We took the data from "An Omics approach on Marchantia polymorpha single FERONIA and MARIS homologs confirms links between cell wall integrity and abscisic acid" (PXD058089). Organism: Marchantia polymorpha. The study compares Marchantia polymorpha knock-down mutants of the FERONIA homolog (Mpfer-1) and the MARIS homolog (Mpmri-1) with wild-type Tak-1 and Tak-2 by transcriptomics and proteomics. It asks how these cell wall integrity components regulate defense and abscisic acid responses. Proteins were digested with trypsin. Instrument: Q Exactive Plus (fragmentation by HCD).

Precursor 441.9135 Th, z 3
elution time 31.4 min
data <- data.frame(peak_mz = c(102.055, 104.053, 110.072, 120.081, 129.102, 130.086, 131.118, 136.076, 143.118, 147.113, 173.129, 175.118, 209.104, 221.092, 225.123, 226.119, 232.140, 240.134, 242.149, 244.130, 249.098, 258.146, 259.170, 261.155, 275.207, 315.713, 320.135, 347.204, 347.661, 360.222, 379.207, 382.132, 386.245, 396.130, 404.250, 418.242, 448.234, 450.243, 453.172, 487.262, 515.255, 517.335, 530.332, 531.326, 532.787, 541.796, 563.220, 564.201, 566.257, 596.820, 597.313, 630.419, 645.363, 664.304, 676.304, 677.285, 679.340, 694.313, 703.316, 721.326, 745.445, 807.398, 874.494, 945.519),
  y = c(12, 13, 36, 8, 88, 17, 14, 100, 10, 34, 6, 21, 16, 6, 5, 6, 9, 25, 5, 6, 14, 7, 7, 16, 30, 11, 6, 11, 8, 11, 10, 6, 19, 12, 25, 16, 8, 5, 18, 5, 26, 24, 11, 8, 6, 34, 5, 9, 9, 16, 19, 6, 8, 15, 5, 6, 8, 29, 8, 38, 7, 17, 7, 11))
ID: IQHAEDLIEKK
Chance of being right: 0.99
Alternative assignments: nothing close
PTMs: none; Formula: C58H98N16O19; Explained intensity: 49%; Bond coverage: 9 of 10; Stretches of unproven order: I1-Q2
Assigned peaks: 102.06 (imm. E), 110.07 (imm. H), 129.10 (y(1)-H2O), 130.09 (y(1)-NH3), 147.11 (y(1)), 225.12 (b(2)-NH3), 242.15 (b(2)), 259.17 (y(4)++), 275.21 (y(2)), 315.71 (y(5)++), 347.66 (b(6)++), 379.21 (b(3)), 404.25 (y(3)), 450.24 (b(4)), 453.17 (internal-HAED), 517.34 (y(4)), 532.79 (y(9)-H2O++), 541.80 (y(9)++), 596.82 (y(10)-H2O++), 597.31 (y(10)-NH3++), 630.42 (y(5)), 676.30 (b(6)-H2O), 677.29 (b(6)-NH3), 694.31 (b(6)), 745.45 (y(6)), 807.40 (b(7)), 874.49 (y(7)), 945.52 (y(8))